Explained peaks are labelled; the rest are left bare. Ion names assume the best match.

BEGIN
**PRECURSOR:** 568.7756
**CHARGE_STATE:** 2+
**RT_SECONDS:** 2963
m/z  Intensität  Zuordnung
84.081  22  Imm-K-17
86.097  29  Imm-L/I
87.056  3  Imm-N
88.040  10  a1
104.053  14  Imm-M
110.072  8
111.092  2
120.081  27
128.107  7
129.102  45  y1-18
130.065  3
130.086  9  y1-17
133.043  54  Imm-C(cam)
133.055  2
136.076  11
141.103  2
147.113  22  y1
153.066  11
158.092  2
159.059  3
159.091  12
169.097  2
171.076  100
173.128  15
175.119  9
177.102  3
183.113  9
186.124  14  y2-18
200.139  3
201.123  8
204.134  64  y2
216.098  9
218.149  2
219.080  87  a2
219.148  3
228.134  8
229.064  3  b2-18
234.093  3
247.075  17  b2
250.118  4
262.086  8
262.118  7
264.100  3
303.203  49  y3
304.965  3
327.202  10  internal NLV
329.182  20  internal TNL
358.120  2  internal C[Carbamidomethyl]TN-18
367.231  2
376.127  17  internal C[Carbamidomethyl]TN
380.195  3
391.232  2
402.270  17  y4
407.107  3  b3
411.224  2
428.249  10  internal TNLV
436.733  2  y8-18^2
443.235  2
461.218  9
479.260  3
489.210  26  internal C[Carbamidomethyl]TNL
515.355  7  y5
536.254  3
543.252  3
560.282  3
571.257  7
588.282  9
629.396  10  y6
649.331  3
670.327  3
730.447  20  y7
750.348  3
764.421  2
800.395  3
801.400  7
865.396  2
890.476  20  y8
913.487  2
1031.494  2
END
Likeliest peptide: DMC[Carbamidomethyl]TNLVVGK
Assignment confidence: 99%
Competing matches: none in contention
Mods: carbamidomethylation on C3
Chemical formula: C46H81N13O16S2
Monoisotopic mass: 1135.5366 Da
Precursor mass error: +0.1 ppm
Backbone bonds with an ion: 8 of 9
From protein: Integrin beta (DPMN_058430, A0A9D4C1R3)
Position in protein: 414-423
Organism: Dreissena polymorpha
Neutral mass: 1135.537 Da
Stretches of unproven order: D1-M2

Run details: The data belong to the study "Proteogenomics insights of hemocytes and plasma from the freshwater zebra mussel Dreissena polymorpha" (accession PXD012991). The sample analysed here came from Dreissena polymorpha. The sample was digested using trypsin. Instrument used: Q Exactive.